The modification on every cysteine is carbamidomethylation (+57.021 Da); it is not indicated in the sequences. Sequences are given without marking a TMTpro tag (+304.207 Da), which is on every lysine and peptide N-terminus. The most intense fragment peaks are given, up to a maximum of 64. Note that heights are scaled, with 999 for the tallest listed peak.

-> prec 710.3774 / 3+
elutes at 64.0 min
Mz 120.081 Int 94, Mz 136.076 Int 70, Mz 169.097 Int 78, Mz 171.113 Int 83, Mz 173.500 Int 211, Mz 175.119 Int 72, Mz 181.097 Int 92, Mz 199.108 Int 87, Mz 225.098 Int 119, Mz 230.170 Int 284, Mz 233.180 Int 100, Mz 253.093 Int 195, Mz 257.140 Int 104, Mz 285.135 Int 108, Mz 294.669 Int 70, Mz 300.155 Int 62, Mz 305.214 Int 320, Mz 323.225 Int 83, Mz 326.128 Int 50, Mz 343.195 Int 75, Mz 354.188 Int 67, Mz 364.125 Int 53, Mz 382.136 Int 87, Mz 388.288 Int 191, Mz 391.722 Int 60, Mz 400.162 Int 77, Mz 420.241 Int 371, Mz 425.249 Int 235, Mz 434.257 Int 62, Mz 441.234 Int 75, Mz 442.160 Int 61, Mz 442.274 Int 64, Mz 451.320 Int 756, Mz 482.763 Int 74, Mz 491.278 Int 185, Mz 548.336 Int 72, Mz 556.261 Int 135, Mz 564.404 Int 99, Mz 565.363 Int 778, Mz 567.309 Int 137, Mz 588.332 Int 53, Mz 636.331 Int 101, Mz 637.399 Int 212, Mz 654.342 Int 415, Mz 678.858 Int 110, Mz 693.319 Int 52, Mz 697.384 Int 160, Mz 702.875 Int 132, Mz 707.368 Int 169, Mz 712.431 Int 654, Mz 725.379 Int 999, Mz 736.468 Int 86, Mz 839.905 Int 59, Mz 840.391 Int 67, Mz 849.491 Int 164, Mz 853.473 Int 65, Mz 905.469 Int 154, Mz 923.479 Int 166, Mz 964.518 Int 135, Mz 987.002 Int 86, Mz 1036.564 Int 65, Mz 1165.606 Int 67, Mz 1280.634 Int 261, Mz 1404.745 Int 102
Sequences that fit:
1. DFSAPTLEDHFNK | 99%
Mods: only the fixed ones; Formula: C84[13C]14H147N19[15N]4O29; Calculated monoisotopic mass: 2128.1086 Da; Precursor neutral mass: 2128.110 Da
Marked peaks: 120.081: imm F, 169.097: int AP, 171.113: int PT-CO, 181.097: int PT-H2O, 199.108: int PT, 225.098: int DH-CO, 253.093: int DH, 257.140: int HF-CO, 285.135: int HF, 305.214: intact tag, 364.125: int EDH-H2O, 382.136: int EDH, 400.162: int DHF, 420.241: b1, 425.249: y4^2, 441.234: int PTLE, 451.320: y1, 482.763: y5^2, 548.336: y2-NH3, 556.261: int PTLED, 565.363: y2, 567.309: b2, 636.331: b3-H2O, 654.342: b3, 693.319: int PTLEDH, 697.384: a4, 702.875: y9^2, 707.368: b4-H2O, 712.431: y3, 725.379: b4, 839.905: b12^2, 849.491: y4, 905.469: b6-H2O, 923.479: b6, 964.518: y5, 1036.564: b7, 1165.606: b8, 1280.634: b9, 1404.745: y9

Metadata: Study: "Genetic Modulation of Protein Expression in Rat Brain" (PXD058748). The biological source of the sample is Rattus norvegicus. Sample conditions: material: whole brain. Digestion protease: trypsin. These are HCD spectra acquired on Orbitrap Fusion.